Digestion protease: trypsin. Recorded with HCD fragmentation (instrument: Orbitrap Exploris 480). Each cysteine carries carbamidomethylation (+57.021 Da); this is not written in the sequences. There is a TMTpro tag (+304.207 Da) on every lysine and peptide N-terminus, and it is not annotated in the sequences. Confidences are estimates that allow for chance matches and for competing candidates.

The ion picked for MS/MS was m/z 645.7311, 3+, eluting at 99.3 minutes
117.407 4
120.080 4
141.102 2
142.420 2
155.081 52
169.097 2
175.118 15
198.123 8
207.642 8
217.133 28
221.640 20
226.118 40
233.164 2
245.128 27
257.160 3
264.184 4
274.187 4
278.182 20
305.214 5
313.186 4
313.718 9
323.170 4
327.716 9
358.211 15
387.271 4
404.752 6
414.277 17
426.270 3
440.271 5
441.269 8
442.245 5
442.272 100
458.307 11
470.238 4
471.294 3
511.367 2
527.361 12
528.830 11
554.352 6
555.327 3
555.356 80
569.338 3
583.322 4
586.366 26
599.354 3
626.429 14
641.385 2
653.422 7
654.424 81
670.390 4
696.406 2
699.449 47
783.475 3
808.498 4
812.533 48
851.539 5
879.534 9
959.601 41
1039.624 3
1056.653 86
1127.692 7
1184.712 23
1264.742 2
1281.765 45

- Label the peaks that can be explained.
  y_1 175.12, y_2 274.19, y_3 387.27, y_4 458.31, y_5 586.37, y_6 699.45, y_7 812.53, y_8 959.60, y_9 1056.65, y_9^2 528.83, y_10 1127.69, y_11 1184.71, y_12 1281.77, y_12^2 641.39, b_1 442.27, b_1^2 221.64, b_2 555.36, b_2^2 278.18, b_3 654.42, b_3^2 327.72, b_5 808.50, b_5^2 404.75, b_6 879.53, b_6^2 440.27, y_2-17 257.16, y_5-17 569.34, y_9-17 1039.62, y_12-17 1264.74, a_1 414.28, a_2 527.36, a_3 626.43, a_6 851.54, internal AP-28 141.10, internal PG 155.08, internal AP 169.10, internal PF-28 217.13, internal PGA 226.12, internal PF 245.13, internal LQA 313.19, internal PGAP 323.17, internal PFL 358.21, internal LLQA 426.27, internal PGAPF 470.24, internal PFLL 471.29, internal PGAPFL 583.32, internal PFLLQ 599.35, internal PFLLQA 670.39, F immonium 120.08, cleaved tag 305.21

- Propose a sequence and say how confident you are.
  1. HLVPGAPFLLQALVR (very strong)

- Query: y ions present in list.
  y1, y2, y3, y4, y5, y6, y7, y8, y9, y10, y11 and y12.